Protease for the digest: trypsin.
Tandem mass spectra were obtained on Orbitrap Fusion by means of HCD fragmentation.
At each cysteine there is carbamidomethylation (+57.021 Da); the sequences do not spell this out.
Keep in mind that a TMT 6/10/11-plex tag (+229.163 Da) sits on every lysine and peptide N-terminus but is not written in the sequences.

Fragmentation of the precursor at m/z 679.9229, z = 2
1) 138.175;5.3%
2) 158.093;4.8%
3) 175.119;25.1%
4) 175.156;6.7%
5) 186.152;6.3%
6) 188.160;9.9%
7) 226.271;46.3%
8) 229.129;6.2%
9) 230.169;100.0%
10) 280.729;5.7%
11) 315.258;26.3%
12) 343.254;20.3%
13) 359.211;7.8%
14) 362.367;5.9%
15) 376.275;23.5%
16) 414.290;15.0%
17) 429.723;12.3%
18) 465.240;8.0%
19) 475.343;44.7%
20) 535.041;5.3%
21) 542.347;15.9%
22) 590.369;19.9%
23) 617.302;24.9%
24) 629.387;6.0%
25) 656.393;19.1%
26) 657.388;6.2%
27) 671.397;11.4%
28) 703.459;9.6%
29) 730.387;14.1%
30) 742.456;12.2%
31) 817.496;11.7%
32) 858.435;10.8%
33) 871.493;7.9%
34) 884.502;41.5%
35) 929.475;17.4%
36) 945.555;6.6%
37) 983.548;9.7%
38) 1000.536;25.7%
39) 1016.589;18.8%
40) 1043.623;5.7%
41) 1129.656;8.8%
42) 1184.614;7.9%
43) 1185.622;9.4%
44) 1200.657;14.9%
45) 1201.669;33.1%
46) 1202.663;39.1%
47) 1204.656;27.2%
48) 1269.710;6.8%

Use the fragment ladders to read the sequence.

The precursor at m/z 679.9229, charge 2+, has a neutral mass of 1357.831 Da.

y ladder from the C-terminus, baseline water + proton = 19.018:
y1 376.275: +357.257 = K(+229.16)
y2 475.343: +99.068 = V
y3 590.369: +115.026 = D
y4 703.459: +113.090 = L/I
y5 817.496: +114.037 = N
y6 945.555: +128.059 = Q
y7 1016.589: +71.034 = A
Remainder from the last y ion to MH+: 342.25 = L/I with the terminal +229.16

b ladder (N-terminus first), start = proton (1.007):
b1 343.254: +342.247 = L/I with the terminal +229.16
b2 414.290: +71.036 = A
b3 542.347: +128.057 = Q
b4 656.393: +114.046 = N
b6 884.502: +228.109 = a gap that could be D + L/I, or E + V, or M + P
Step from the final b ion to the whole peptide (MH+ - H2O): 456.33 = a gap that could be K(+229.16) + V

The peptide that matches is LAQNIDVK, with a calculated mass of 1357.833 Da. The masses do not tell L from I, so that choice is not read from the ladders.

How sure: 0.99
Annotated peaks: tag ion (230.169) | a1 (315.258) | b1 (343.254) | y1 (376.275) | b2 (414.290) | y2 (475.343) | b3 (542.347) | y3 (590.369) | b4 (656.393) | y4 (703.459) | y5 (817.496) | b6 (884.502) | y6 (945.555) | y7 (1016.589)